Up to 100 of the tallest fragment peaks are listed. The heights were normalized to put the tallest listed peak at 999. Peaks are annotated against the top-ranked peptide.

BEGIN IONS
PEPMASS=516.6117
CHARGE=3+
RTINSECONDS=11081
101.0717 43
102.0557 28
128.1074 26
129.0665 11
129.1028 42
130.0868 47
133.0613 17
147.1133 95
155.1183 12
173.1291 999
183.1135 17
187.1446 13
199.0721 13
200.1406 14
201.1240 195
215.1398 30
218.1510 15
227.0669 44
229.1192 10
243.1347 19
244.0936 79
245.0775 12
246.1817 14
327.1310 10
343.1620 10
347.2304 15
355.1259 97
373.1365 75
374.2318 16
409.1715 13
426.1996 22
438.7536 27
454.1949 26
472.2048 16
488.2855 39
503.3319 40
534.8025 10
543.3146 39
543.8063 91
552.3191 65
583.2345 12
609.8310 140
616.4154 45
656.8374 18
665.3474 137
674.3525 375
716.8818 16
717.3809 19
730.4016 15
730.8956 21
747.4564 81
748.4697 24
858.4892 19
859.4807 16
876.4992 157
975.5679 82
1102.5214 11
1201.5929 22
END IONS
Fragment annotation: 101.0717: Q immonium, 102.0557: E immonium, 129.1028: y1-H2O, 130.0868: y1-NH3, 147.1133: y1, 173.1291: a2, 183.1135: b2-H2O, 201.1240: b2, 215.1398: internal LE-CO, 227.0669: internal ED-H2O, 229.1192: internal VE, 243.1347: internal LE, 244.0936: internal DQ, 245.0775: internal ED, 246.1817: y2, 343.1620: internal DQV, 347.2304: y3, 355.1259: internal EDQ-H2O, 373.1365: internal EDQ, 374.2318: y6++, 438.7536: y7++, 472.2048: internal EDQV, 488.2855: y8++, 503.3319: y4, 543.3146: y9-H2O++, 543.8063: y9-NH3++, 552.3191: y9++, 609.8310: y10++, 616.4154: y5, 665.3474: y11-H2O++, 674.3525: y11++, 730.8956: y12++, 747.4564: y6, 858.4892: y7-H2O, 859.4807: y7-NH3, 876.4992: y7, 975.5679: y8, 1201.5929: b10
Peptide: SLEDQVEMLRTVK, 99%
PTMs: none
Formula: C65H114N18O23S
Theoretical neutral mass: 1546.8025 Da
Explained intensity: 91%
Bonds covered: 12 of 12
Species: Homo sapiens
Observed mass: 1546.813 Da

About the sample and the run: The sample material stems from Homo sapiens. Recorded for this sample: material: colorectal tissue, microdissected cells (FFPE); clinical group: adenoma. Peptides were generated by digestion with trypsin. Precursor fragmentation: HCD.